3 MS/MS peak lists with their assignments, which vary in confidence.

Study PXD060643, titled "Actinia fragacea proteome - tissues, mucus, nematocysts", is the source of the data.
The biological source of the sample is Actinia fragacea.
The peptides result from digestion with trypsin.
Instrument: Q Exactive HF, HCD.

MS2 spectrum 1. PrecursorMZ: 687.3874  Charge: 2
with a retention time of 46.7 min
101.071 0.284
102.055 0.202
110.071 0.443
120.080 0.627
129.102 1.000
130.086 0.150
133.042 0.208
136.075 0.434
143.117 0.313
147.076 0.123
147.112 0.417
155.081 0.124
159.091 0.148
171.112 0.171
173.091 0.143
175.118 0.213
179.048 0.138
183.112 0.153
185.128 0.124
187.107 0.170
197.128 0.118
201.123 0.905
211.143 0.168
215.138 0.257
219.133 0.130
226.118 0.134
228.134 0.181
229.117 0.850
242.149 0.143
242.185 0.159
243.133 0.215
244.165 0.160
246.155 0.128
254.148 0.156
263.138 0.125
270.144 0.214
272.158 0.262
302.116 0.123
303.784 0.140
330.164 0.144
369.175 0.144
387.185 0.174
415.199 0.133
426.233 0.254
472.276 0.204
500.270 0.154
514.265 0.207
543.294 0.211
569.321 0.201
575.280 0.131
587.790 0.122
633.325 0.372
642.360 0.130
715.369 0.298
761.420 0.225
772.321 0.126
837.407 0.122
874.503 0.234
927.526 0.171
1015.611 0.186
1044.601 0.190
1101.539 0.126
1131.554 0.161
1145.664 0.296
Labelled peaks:
- 219.133: y2
- 633.325: y6
- 761.420: y7
- 874.503: y8
- 1044.601: y10
- 1145.664: y11
- 229.117: b2
- 330.164: b3
- 387.185: b4
- 500.270: b5
- 102.055: y1-H2O
- 369.175: b4-H2O
- 569.321: b11-H2O^2+
- 201.123: a2
- 472.276: a5
- 254.148: int. TGI-H2O
- 272.158: int. TGI
- 302.116: int. P[Oxidation]GM
- 415.199: int. P[Oxidation]GML
- 514.265: int. P[Oxidation]GMLV
Candidate peptides:
  VETGILKP[Oxidation]GMLVT, probability 55%
  VETGILKPGM[Oxidation]LVT, probability 45%
The doubt is over which residue is modified.

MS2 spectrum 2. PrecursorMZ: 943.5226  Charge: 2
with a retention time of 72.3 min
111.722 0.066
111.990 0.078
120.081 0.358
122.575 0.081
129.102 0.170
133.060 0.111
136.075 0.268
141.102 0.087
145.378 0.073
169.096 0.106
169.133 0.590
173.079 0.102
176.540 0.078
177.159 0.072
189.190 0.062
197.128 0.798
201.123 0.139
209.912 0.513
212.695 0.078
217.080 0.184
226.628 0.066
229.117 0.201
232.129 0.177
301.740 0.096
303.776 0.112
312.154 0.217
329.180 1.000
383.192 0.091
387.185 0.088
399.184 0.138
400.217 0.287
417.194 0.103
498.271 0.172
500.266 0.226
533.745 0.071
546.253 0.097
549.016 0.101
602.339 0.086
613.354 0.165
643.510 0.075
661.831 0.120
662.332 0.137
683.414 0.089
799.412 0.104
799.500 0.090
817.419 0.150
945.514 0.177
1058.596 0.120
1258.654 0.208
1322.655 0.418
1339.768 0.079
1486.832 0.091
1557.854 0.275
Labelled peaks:
- 133.060: y1
- 232.129: y2
- 329.180: y3
- 400.217: y4
- 229.117: b2
- 387.185: b4
- 500.266: b5
- 613.354: b6
- 1339.768: b13
- 1486.832: b14
- 1557.854: b15
- 383.192: y4-NH3
- 312.154: b3-H2O
- 201.123: a2
- 498.271: int. PGMLV
- 120.081: immonium F
Candidate peptides:
  VETGILKPGMLVTFAPVN, probability 99%
Intensity explained: 38%

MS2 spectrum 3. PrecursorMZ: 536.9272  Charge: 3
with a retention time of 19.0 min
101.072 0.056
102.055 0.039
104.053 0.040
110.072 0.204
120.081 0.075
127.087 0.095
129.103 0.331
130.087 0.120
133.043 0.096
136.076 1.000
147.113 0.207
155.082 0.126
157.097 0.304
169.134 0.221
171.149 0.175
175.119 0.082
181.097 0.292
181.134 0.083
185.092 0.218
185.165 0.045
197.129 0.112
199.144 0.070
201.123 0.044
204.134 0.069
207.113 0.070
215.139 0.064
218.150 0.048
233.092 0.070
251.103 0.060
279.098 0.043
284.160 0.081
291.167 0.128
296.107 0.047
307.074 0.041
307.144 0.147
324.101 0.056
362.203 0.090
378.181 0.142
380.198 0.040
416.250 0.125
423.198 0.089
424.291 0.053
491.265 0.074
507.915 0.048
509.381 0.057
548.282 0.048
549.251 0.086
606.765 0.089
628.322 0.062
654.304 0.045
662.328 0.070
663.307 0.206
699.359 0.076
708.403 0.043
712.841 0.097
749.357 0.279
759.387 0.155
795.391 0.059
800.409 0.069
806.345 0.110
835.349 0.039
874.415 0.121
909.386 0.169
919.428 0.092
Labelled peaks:
- 147.113: y1
- 307.144: y2
- 378.181: y3
- 491.265: y4
- 628.322: y5
- 699.359: y6
- 800.409: y7
- 549.251: y9^2+
- 606.765: y10^2+
- 663.307: y11^2+
- 712.841: y12^2+
- 507.915: y13^3+
- 185.092: b2
- 284.160: b3
- 129.103: y1-H2O
- 130.087: y1-NH3
- 157.097: a2
- 110.072: immonium H
- 133.043: immonium C(cam)
Candidate peptides:
  SPVLDC[Carbamidomethyl]HTAHIAC[Carbamidomethyl]K, probability 99%
Intensity explained: 35%